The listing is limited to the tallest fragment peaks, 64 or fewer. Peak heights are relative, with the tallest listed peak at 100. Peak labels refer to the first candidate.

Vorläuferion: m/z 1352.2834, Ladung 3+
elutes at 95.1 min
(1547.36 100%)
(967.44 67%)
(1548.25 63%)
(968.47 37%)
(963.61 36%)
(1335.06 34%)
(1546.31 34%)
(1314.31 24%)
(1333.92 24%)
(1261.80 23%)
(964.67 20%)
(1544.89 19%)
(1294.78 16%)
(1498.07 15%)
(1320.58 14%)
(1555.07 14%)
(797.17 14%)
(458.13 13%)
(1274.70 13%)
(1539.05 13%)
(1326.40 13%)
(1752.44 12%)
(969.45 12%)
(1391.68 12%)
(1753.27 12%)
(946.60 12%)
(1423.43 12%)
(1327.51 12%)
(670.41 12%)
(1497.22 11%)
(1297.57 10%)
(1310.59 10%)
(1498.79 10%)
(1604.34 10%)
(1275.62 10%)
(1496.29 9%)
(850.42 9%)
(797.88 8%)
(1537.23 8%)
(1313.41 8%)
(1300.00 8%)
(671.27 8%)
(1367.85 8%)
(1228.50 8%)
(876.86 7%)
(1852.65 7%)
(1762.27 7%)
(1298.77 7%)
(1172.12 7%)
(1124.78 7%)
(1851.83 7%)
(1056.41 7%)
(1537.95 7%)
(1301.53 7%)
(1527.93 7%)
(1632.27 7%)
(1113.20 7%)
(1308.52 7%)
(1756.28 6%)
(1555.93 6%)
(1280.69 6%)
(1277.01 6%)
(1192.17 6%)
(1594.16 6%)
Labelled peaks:
- y4, 458.13
- y6, 670.41
- y15++, 797.17
- b8, 850.42
- y16++, 876.86
- b9-NH3, 946.60
- b9, 963.61
- b9 13C, 964.67
- y9, 967.44
- y9 13C, 968.47
- y19++, 1056.41
- y22++, 1261.80
- b12, 1274.70
- b12 13C, 1275.62
- b22++, 1280.69
- y12, 1310.59
- y23++, 1326.40
- y26++, 1498.07
- b27++, 1544.89
- y27++, 1546.31
- y28-H2O++, 1594.16
Proposed peptide: QILPTPSLIPTIEEEDS(+79.97)DEDC(+57.02)PQGSQQPSLPDPVSR, 85%
Elemental formula: C168H269N44O68PS | Monoisotopic mass: 4053.8402 Da | Backbone bonds with an ion: 14 of 35 | Taxon: Mus musculus

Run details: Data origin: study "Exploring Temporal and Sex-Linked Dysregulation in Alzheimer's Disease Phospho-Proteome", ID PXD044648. organism=Mus musculus. The sample: material: hippocampus; time: 9 months of age; extract: TiO2-enriched phosphopeptides. Digestion enzyme: trypsin. Measured on LTQ Orbitrap Elite (CID). Fragments were measured at unit resolution, so match them within 0.5 m/z.